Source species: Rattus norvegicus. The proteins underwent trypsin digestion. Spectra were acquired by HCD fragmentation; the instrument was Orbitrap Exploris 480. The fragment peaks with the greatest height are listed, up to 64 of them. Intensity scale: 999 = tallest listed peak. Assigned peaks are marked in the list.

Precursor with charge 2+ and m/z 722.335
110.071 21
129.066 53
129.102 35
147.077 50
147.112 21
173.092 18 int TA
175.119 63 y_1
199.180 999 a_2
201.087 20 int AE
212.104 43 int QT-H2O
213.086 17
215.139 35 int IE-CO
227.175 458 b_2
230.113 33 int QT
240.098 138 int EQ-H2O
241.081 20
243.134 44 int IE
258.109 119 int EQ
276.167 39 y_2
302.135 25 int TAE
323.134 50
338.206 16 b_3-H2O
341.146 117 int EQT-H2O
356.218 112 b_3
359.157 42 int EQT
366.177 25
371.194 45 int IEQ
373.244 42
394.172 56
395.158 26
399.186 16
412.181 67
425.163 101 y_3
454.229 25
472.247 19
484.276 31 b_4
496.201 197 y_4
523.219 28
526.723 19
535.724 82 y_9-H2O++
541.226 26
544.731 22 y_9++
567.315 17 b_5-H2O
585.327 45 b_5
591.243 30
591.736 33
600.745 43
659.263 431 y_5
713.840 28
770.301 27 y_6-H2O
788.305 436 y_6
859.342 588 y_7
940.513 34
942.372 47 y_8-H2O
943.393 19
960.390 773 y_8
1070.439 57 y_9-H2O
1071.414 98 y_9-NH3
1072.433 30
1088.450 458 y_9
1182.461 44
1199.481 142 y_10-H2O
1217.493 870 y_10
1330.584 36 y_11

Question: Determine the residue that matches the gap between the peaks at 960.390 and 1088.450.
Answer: The interval measures 128.060 and matches glutamine (Q), residue mass 128.059.

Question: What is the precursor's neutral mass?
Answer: The calculation (m/z − 1.00728) × 2 returns 1442.655 Da.

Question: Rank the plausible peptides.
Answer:
* LIEQTAEYAC(+45.99)TR - high

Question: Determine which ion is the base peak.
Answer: At m/z 199.180: a_2, corresponding to the first 2 residues (LI), charge 1+, minus CO.

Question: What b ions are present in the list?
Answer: b2, b3, b4 and b5.

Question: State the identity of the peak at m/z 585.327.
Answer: The signal at m/z 585.327 is annotated b_5: the first 5 residues (LIEQT), charge 1+.